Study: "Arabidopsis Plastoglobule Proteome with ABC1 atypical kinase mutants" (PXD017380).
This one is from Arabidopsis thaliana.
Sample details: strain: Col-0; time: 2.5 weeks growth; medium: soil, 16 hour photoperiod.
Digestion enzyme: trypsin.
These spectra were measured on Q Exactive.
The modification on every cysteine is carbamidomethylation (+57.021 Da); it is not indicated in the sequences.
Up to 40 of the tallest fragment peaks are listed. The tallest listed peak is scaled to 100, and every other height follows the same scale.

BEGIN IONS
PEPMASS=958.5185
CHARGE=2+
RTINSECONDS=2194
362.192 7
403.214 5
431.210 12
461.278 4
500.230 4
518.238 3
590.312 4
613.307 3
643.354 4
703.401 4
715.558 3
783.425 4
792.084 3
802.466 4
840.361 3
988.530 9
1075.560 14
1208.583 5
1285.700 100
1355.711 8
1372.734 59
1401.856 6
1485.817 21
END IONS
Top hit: TSEILSPISGEVIEVNTK (prob. 99%)
Modifications: none
Theoretical neutral mass: 1915.0150 Da
Matched intensity: 84%
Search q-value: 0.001
Precursor neutral mass: 1915.022 Da
Order taken from the database: T1-I4, P7-I8, G10-E11, V15-K18
Peak assignments: y4 at 461.278, y5 at 590.312, y6 at 703.401, y7 at 802.466, y9 at 988.530, y10 at 1075.560, y12 at 1285.700, y12(2+) at 643.354, y13 at 1372.734, y14 at 1485.817, b4 at 431.210, y13-17 at 1355.711